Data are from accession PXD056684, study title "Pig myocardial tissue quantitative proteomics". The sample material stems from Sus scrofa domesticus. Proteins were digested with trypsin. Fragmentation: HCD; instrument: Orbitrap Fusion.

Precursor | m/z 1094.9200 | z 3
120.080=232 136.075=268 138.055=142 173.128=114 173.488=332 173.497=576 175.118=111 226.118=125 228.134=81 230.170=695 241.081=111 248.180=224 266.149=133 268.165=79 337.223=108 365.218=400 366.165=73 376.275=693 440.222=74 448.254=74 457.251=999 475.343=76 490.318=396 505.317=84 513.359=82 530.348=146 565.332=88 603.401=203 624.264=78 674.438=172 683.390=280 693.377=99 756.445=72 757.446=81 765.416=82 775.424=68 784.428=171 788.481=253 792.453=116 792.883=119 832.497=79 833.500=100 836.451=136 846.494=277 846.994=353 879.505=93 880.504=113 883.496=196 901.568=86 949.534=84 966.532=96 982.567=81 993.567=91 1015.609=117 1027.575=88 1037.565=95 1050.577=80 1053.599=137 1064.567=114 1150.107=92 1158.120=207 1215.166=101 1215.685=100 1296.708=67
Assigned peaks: 376.275: y1, 490.318: y2, 603.401: y3, 674.438: y4, 788.481: y5, 901.568: y6, 1015.609: y7, 565.332: b6, 832.497: b9, 448.254: b5-H2O, 173.128: a2, 266.149: int(PPA), 268.165: int(PAV), 365.218: int(VPPA), 120.080: imm F, 230.170: cleaved tag
Sequences that fit:
  TVPPAVPGITFLSGGQSEEEASINLNAINK(tmt) (highly likely)
PTMs: a TMT 6/10/11-plex tag on K30
Elemental formula: C142[13C]4H237N36[15N]O48
Monoisotopic mass: 3281.7346 Da
Precursor error: +1.1 ppm
Intensity explained: 34%
Bonds covered: 9 of 29
Residues whose order the peaks leave open: T1-V6, P7-I9, T10-I23